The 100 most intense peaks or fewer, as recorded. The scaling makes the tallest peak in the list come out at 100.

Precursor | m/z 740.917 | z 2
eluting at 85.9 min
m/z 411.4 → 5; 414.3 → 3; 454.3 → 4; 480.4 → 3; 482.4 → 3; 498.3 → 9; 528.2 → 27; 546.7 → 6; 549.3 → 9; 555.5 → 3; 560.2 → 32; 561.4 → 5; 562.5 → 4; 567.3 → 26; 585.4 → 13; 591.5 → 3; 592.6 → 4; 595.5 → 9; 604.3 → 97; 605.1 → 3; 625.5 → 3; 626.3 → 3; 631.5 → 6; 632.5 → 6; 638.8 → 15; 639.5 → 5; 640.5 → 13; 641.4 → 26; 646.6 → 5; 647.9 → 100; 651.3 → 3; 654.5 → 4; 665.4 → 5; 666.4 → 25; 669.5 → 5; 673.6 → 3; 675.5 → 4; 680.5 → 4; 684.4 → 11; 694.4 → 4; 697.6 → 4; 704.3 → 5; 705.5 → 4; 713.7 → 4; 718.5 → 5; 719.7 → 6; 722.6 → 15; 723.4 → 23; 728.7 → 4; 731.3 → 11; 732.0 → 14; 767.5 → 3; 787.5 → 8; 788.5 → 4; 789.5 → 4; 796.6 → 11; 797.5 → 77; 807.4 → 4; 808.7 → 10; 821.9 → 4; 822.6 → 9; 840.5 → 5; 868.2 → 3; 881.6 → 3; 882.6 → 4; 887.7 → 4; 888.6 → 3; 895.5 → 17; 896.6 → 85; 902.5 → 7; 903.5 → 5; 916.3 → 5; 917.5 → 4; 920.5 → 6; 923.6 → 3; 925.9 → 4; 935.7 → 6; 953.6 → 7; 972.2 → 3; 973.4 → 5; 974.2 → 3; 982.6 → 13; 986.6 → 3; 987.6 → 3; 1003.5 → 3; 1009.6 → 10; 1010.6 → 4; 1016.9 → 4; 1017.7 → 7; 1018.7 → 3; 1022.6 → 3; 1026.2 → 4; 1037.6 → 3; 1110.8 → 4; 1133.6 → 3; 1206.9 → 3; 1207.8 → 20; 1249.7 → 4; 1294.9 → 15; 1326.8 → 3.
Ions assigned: 414.3 [y3], 454.3 [b5-18], 528.2 [y4], 567.3 [b6-18], 585.4 [b6], 595.5 [y11-18(2+)], 604.3 [y11(2+)], 641.4 [y5], 647.9 [y12(2+)], 666.4 [b7-18], 684.4 [b7], 723.4 [b8-18 or y6-17], 732.0 [precursor-18(2+)], 797.5 [y7], 840.5 [b9], 896.6 [y8], 953.6 [b10], 1009.6 [y9], 1010.6 [y9 iso1], 1207.8 [y11], 1294.9 [y12], 1326.8 [b13]
Suggested sequence: SVSPTIVGVINMQK[Label:13C(6)15N(2)] (99%)
PTMs: a heavy SILAC label on K14; Elemental formula: C58[13C]6H113N15[15N]2O20S; Calculated mass: 1479.8210 Da; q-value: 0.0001; From protein: Serine protease HtrA-like (NWMN_1621, A0A0H3K902); Location: 91-104; Observed mass: 1479.819 Da

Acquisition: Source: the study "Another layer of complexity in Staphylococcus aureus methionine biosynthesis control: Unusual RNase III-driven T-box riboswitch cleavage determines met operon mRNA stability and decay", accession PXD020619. The origin of the sample is Staphylococcus aureus subsp. aureus str. Newman. Proteolysis was carried out with trypsin. Method used for fragmentation: CID. Fragment tolerance: 0.5 m/z.